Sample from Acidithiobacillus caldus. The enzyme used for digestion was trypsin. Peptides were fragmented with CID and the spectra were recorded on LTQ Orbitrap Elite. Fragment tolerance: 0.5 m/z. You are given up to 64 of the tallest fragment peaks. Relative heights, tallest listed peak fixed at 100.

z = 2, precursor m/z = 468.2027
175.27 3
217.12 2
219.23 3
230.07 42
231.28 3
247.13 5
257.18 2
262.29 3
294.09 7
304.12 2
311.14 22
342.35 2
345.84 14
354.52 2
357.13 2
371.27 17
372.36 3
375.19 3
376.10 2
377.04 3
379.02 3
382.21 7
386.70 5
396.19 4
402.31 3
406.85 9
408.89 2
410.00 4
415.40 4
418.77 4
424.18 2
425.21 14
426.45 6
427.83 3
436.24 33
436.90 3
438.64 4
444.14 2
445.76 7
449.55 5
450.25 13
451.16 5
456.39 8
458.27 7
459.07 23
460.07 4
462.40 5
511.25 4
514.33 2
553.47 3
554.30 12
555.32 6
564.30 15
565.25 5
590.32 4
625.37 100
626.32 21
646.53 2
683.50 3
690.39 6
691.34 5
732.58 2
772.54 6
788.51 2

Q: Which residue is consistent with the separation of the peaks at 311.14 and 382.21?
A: It works out to 71.07, which fits alanine (A) (residue mass 71.04).

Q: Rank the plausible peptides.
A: YM(ox)AEYSR, 99%

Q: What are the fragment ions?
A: 175.27 y1, 262.29 y2, 311.14 b2, 382.21 b3, 425.21 y3, 459.07 prec-H2O(2+), 511.25 b4, 554.30 y4, 555.32 y4+i, 625.37 y5, 626.32 y5+i

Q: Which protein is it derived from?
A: Porin (BAE27_08655, A0A1E7YM41), residues 279 to 285.

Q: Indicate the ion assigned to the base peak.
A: What appears at m/z 625.37 is y5, namely the last 5 residues (AEYSR), charge 1+.

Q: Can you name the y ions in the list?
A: y1, y2, y3, y4 and y5.